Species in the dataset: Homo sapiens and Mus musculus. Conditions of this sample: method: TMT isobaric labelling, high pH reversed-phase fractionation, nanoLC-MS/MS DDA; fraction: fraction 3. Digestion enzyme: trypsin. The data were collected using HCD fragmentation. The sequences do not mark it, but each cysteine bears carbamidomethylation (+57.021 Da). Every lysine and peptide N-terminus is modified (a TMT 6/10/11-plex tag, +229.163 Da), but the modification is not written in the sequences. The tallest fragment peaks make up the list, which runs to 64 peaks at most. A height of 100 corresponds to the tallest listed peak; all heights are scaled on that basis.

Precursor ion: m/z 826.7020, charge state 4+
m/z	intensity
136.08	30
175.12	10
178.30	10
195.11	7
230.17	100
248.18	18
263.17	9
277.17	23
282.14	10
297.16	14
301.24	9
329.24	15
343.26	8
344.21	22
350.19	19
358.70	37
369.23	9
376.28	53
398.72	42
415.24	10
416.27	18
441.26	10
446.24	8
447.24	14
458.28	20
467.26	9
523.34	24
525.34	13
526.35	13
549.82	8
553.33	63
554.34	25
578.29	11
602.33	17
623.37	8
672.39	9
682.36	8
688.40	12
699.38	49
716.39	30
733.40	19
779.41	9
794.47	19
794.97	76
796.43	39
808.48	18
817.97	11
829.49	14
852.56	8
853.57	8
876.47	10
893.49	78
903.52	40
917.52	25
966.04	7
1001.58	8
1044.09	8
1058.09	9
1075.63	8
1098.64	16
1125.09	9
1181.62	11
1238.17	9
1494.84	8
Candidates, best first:
- VSHYIINSSGPRPPVPPSPAQPPPGVSPSR | high, 99%
Chemical formula: C146[13C]4H236N41[15N]O42
Calculated monoisotopic mass: 3302.7727 Da
Mass error: +1.9 ppm
Share of listed intensity explained: 60%
Backbone bonds with an ion: 15 of 29
Assignments: 136.08 is immonium Y, 175.12 is y1, 195.11 is int. PP, 230.17 is tag ion, 277.17 is b3²⁺, 282.14 is int. PPS, 297.16 is int. PAQ, 301.24 is a1, 329.24 is b1, 350.19 is y7²⁺, 358.70 is b4²⁺, 398.72 is y8²⁺, 415.24 is b5²⁺, 416.27 is b2, 446.24 is y4, 447.24 is y9²⁺, 525.34 is a3, 553.33 is b3, 578.29 is int. PPSPAQ, 602.33 is y6, 682.36 is y7-NH3, 688.40 is a4, 699.38 is y7, 716.39 is b4, 779.41 is y8-NH3, 796.43 is y8, 829.49 is b5, 876.47 is y9-NH3, 893.49 is y9, 917.52 is b15²⁺, 966.04 is b16²⁺, 1058.09 is b18²⁺, 1181.62 is y24²⁺, 1238.17 is y25²⁺